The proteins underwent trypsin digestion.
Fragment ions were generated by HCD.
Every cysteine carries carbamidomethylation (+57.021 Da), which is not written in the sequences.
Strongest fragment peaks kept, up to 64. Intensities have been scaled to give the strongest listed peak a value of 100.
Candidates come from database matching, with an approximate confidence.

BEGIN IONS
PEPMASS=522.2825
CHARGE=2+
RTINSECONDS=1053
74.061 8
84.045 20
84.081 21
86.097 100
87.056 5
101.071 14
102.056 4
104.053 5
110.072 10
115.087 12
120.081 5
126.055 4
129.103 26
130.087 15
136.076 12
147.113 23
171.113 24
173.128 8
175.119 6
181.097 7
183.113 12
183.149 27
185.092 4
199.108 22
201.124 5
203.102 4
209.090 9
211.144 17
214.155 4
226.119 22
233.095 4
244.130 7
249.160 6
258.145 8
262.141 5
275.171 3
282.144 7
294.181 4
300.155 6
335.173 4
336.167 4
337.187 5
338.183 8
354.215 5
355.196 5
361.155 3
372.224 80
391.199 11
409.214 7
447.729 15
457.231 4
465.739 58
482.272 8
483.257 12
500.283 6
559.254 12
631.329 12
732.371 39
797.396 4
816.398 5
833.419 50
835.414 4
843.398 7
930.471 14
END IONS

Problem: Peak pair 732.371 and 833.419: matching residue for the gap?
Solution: The residue mass of threonine (T) is 101.048, which matches the gap of 101.048.

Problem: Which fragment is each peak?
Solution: 147.113 is y1+ +K | 275.171 is y2+ +Q | 372.224 is y3+ +P | 500.283 is y4+ +Q | 631.329 is y5+ +M | 732.371 is y6+ +T | 833.419 is y7+ +T | 930.471 is y8+ +P | 465.739 is y8++ | 211.144 is b2+ +LP | 129.103 is y1-H2O+ | 130.087 is y1-NH3+ | 258.145 is y2-NH3+ | 354.215 is y3-H2O+ | 355.196 is y3-NH3+ | 482.272 is y4-H2O+ | 483.257 is y4-NH3+ | 816.398 is y7-NH3+ | 457.231 is y8-NH3++ | 294.181 is b3-H2O+ | 183.149 is a2+ | 171.113 is int PT-CO | 181.097 is int PT-H2O | 185.092 is int TT-H2O | 199.108 is int PT | 203.102 is int TT | 226.119 is int QP | 233.095 is int TM | 282.144 is int PTT-H2O | 300.155 is int PTT | 361.155 is int TMQ | 559.254 is int PTTMQ | 74.061 is immonium T | 84.045 is immonium Q-NH3 | 84.081 is immonium K-NH3 | 86.097 is immonium L/I | 101.071 is immonium Q | 104.053 is immonium M

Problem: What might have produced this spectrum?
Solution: {"LPTTMQPQK": "99%"}

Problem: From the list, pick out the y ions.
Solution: y1, y2, y3, y4, y5, y6, y7 and y8.

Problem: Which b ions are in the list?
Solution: b2.

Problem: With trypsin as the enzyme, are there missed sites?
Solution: No missed sites.

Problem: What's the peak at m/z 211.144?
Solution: m/z 211.144, ion b2+, the first 2 residues (LP), charge 1+.